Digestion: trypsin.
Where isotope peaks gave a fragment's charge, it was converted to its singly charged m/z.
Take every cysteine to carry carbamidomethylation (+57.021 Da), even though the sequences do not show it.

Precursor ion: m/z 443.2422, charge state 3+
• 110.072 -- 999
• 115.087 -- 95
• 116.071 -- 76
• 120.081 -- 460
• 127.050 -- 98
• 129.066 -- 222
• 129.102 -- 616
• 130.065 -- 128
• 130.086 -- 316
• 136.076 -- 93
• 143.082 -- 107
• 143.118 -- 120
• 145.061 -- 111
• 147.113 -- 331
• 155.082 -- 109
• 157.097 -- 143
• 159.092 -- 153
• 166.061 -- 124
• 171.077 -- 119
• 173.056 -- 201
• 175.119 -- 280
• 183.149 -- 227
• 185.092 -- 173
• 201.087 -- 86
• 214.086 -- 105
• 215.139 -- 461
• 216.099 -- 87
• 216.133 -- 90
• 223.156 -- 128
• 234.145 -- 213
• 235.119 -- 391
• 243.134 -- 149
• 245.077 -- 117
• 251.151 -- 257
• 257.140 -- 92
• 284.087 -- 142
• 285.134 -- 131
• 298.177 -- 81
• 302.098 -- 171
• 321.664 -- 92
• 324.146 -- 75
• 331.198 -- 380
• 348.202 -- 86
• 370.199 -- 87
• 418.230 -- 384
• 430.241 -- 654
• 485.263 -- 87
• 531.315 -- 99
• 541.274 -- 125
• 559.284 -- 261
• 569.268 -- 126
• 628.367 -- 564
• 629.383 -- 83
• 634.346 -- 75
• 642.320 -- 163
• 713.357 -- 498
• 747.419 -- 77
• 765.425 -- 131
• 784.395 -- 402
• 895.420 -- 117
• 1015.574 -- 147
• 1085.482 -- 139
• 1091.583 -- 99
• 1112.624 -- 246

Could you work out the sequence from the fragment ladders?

Precursor m/z = 443.2422, charge = 3+, neutral mass = 1326.705 Da.

y ladder (C-terminus first), start = water + proton (19.018):
y1 147.113: +128.095 = K
y2 234.145: +87.032 = S
y3 331.198: +97.053 = P
y4 418.230: +87.032 = S
y5 531.315: +113.085 = L/I
y6 628.367: +97.052 = P
y7 765.425: +137.058 = H
y9 1015.574: +250.149 = tentatively H + L/I, order unknown
y10 1112.624: +97.050 = P
Intact peptide (MH+) less the final y ion: 215.09 = tentatively N + T, or Q + S, order unknown

b series | from N-terminus | start H+ (1.007):
b 129.066: +128.059 = tentatively Q, or A + G, order unknown
b 216.099: +87.033 = S

From these steps alone: {128.059}SP{250.149}HPLSPSK. L stands for leucine or isoleucine, which have the same mass.

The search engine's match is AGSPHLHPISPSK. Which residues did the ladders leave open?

128.059 Da is AG, whose residues add up to 128.059.
250.149 Da is HL, whose residues add up to 250.143.
Calculated mass 1326.704 Da; observed 1326.705 Da.

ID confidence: very strong
Annotated peaks: y1 147.113; y2 234.145; y3 331.198; y4 418.230; y5 531.315; y6 628.367; y7 765.425; y9 1015.574; y10 1112.624; b2 129.066; b3 216.099; y1-H2O 129.102; y1-NH3 130.086; y2-H2O 216.133; y3-H2O^2 157.097; y7-H2O 747.419; internal-PIS 298.177; internal-PHL 348.202; internal-PHLH 485.263; Imm-H 110.072